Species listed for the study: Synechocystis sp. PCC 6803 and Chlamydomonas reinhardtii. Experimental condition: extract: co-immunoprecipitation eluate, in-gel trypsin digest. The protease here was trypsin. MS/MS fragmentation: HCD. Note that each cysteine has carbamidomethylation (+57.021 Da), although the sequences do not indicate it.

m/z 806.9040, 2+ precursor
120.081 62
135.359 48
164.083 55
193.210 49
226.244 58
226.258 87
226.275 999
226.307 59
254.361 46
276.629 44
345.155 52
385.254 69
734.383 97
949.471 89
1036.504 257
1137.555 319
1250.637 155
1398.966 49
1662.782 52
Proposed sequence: FSQLTSSQLDTVMR
Conf.: strong, 90%
Alternatives: none close
Modified residues: none
Monoisotopic mass: 1611.7927 Da
Mass error: +0.5 ppm
Cleavages seen: 5 of 13
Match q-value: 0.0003
Measured neutral mass: 1611.793 Da
Residues whose order the peaks leave open: F1-Q3, S7-Q8, L9-R14
Fragment annotation:
ion	m/z
Imm-F	120.081
b3-18	345.155
y6	734.383
y8	949.471
y9	1036.504
y10	1137.555
y11	1250.637